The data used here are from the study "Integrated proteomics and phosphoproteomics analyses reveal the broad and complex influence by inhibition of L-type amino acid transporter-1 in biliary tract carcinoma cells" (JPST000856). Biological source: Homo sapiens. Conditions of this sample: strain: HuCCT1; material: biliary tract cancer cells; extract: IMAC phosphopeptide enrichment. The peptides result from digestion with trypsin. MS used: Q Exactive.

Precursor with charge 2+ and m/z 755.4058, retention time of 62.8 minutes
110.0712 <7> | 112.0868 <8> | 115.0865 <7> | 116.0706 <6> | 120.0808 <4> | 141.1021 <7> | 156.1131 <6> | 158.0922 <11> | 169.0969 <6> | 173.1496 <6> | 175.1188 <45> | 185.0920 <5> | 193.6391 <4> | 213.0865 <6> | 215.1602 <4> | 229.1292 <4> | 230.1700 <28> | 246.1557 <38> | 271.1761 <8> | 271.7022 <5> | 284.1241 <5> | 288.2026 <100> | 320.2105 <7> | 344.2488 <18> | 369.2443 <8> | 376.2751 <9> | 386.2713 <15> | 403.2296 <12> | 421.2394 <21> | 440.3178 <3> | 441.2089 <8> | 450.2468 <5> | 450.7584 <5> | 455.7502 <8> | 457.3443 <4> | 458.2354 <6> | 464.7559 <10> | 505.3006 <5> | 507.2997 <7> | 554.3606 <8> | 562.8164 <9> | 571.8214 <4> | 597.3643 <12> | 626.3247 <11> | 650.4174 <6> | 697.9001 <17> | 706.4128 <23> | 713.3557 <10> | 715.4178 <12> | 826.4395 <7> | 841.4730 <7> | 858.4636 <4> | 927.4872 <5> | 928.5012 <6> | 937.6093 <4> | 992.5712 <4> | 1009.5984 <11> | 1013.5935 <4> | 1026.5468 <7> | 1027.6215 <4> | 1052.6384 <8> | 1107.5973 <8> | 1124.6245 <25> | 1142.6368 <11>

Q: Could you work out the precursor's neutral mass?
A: 1508.797 Da, found by subtracting 1.00728 from the m/z and multiplying the difference by 2.

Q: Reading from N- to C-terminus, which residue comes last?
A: Arginine, written R.

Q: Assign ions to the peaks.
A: 112.0868 is immonium R-NH3; 158.0922 is y1-NH3+; 175.1188 is y1+; 230.1700 is intact tag; 271.1761 is y2-NH3+; 288.2026 is y2+; 386.2713 is b1+; 403.2296 is y3+; 457.3443 is a2+; 505.3006 is b8-H3PO4++; 554.3606 is b3-H3PO4+; 562.8164 is b9-H3PO4++; 706.4128 is p-H3PO4++; 858.4636 is y8+; 927.4872 is y9-H3PO4+; 1009.5984 is b8-H3PO4+; 1124.6245 is b9-H3PO4+

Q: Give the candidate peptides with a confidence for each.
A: {"[TMT6plex]-RVS[Phospho]LVGADDLR": "99%"}

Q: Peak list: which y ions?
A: y1, y2, y3 and y8.

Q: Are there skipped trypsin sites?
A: 1 left uncut: after R1.